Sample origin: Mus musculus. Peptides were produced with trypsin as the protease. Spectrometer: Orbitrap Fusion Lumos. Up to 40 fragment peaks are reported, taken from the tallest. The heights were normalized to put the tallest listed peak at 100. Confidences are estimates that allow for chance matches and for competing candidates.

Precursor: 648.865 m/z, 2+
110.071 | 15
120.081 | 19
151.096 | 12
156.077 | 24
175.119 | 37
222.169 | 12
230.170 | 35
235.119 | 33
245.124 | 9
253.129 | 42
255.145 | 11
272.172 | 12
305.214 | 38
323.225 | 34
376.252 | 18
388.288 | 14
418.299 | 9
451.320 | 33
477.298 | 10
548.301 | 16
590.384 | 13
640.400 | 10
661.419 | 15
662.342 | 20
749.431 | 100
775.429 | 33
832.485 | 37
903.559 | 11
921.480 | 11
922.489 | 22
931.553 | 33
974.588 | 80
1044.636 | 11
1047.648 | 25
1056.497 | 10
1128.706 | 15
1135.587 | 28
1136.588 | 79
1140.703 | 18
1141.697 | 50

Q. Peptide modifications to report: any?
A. Yes, the following: a TMTpro tag on the N-terminus.

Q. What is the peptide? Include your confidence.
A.
  [+304.2071]-AGDGGIFISR (0.99)

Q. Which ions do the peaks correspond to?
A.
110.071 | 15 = ?
120.081 | 19 = Imm-F
151.096 | 12 = ?
156.077 | 24 = ?
175.119 | 37 = y1+
222.169 | 12 = ?
230.170 | 35 = ?
235.119 | 33 = ?
245.124 | 9 = y2-NH3+
253.129 | 42 = ?
255.145 | 11 = ?
272.172 | 12 = ?
305.214 | 38 = tag ion
323.225 | 34 = ?
376.252 | 18 = b1+
388.288 | 14 = ?
418.299 | 9 = ?
451.320 | 33 = ?
477.298 | 10 = ?
548.301 | 16 = b3+
590.384 | 13 = ?
640.400 | 10 = ?
661.419 | 15 = ?
662.342 | 20 = b5+
749.431 | 100 = y7+
775.429 | 33 = b6+
832.485 | 37 = ?
903.559 | 11 = ?
921.480 | 11 = y9+
922.489 | 22 = b7+
931.553 | 33 = ?
974.588 | 80 = ?
1044.636 | 11 = ?
1047.648 | 25 = ?
1056.497 | 10 = ?
1128.706 | 15 = ?
1135.587 | 28 = ?
1136.588 | 79 = ?
1140.703 | 18 = ?
1141.697 | 50 = ?

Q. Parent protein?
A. Protein scribble homolog (Scrib, Q80U72), residues 873 to 882.

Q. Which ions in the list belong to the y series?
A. y1, y7 and y9.

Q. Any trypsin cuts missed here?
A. None present.